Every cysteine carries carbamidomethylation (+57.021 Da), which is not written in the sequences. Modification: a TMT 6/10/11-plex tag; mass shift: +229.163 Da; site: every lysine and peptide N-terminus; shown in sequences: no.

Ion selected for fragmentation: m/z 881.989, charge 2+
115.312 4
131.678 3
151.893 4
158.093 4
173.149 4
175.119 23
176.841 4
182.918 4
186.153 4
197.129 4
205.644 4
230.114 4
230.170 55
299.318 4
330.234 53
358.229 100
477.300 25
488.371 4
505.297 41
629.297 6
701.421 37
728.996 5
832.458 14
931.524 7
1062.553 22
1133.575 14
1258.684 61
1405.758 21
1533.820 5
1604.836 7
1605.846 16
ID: QFPVMTEAITQIR (confident, 99%)
Modifications: only the fixed ones; Bonds covered: 7 of 12; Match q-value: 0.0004; Protein: Acyl-CoA dehydrogenase family member 10 (ACAD10, Q6JQN1); Residues: 134-146; Organism: Homo sapiens; Residues the ladder does not order: P3-V4, T6-E7, I9-I12
Fragment matches:
- b1, 358.229
- y11, 1258.684
- whole tag, 230.170
- a1, 330.234
- b2, 505.297
- b4, 701.421
- a2, 477.300
- y1, 175.119
- b7, 1062.553
- y12, 1405.758
- b5, 832.458
- b8, 1133.575
- y8, 931.524
- int(PVMTEA), 629.297
- int(PV), 197.129
- int(TQ), 230.114
- y1-NH3, 158.093

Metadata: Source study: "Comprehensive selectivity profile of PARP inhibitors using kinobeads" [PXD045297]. Sample from Homo sapiens. Recorded for this sample: material: lysate mix of HEK293, K-562, HepG2 cells and placenta; method: kinobeads pull-down, TMT labelled. enzyme=trypsin.